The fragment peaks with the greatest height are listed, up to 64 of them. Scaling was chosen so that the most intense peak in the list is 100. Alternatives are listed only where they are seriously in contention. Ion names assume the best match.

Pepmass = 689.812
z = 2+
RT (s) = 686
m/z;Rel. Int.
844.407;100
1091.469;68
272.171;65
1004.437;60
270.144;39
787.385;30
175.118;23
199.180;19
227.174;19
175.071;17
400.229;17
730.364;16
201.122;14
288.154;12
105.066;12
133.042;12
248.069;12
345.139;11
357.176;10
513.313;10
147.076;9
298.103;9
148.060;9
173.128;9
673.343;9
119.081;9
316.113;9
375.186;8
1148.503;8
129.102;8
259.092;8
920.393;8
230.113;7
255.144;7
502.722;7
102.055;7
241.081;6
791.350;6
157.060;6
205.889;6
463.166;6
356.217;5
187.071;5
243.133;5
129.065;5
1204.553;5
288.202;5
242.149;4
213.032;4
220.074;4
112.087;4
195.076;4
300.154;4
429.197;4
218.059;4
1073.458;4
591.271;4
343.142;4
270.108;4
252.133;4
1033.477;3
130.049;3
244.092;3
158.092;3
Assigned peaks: 175.118 is y1+; 272.171 is y2+; 400.229 is y3+; 513.313 is y4+; 673.343 is y5+; 730.364 is y6+; 787.385 is y7+; 844.407 is y8+; 1004.437 is y9+; 502.722 is y9++; 1091.469 is y10+; 1204.553 is y11+; 175.071 is b2+; 288.154 is b3+; 375.186 is b4+; 158.092 is y1-NH3+; 255.144 is y2-NH3+; 1073.458 is y10-H2O+; 157.060 is b2-H2O+; 270.144 is b3-H2O+; 357.176 is b4-H2O+; 147.076 is a2+; 173.128 is internal-SL-CO; 201.122 is internal-SL; 218.059 is internal-C[Carbamidomethyl]G; 220.074 is internal-SC[Carbamidomethyl]-CO; 242.149 is internal-LQ; 248.069 is internal-SC[Carbamidomethyl]; 112.087 is imm R-NH3; 133.042 is imm C(cam)
Assignment: SSLSC[Carbamidomethyl]GGGC[Carbamidomethyl]LQPR - very strong
PTMs: carbamidomethylation on C5 and carbamidomethylation on C9; Elemental formula: C53H91N19O20S2; Theoretical neutral mass: 1377.6129 Da; Matched intensity: 72%; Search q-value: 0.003; Measured neutral mass: 1377.609 Da; Cleavage: one end was not made by the enzyme

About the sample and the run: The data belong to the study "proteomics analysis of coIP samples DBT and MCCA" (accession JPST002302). Organism of origin: Mus musculus. Protease for the digest: trypsin. The measurements used Q Exactive as the mass spectrometer and HCD for fragmentation.